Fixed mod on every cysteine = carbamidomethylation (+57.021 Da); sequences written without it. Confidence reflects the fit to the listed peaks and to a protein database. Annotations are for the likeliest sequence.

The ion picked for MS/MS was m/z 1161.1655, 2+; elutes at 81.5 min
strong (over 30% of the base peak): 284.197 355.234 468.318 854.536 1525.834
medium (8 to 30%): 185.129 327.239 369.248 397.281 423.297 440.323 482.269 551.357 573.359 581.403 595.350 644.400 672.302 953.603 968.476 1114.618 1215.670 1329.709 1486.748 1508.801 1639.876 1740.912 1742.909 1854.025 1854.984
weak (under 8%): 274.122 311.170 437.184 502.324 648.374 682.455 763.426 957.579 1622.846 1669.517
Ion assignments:
m/z 502.324: y4
m/z 573.359: y5 +A
m/z 644.400: y6 +A
m/z 854.536: y8 +PI
m/z 953.603: y9 +V
m/z 1329.709: y12 +N[+0.9840]TC
m/z 1525.834: y14 +PV
m/z 763.426: y14^2
m/z 1639.876: y15 +N
m/z 1740.912: y16 +T
m/z 1854.025: y17 +I
m/z 185.129: b2 +AL
m/z 284.197: b3 +V
m/z 355.234: b4 +A
m/z 468.318: b5 +I
m/z 581.403: b6 +I
m/z 682.455: b7 +T
m/z 1508.801: y14-NH3
m/z 1622.846: y15-NH3
m/z 327.239: a4
m/z 440.323: a5
m/z 311.170: internal NPV
m/z 397.281: internal LVAI
m/z 672.302: internal PVN[+0.9840]TCV
Suggested sequence: ALVAIITNPVN[+0.9840]TCVPIAAEILK
Probability: 25%
Close rivals: something unlisted, probability 75%

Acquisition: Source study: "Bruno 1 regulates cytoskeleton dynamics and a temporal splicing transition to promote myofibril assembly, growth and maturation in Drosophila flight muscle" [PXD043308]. The origin of the sample is Drosophila melanogaster. The sample: material: flight muscle. Proteins were proteolysed with trypsin. Data were collected with HCD fragmentation on Q Exactive HF.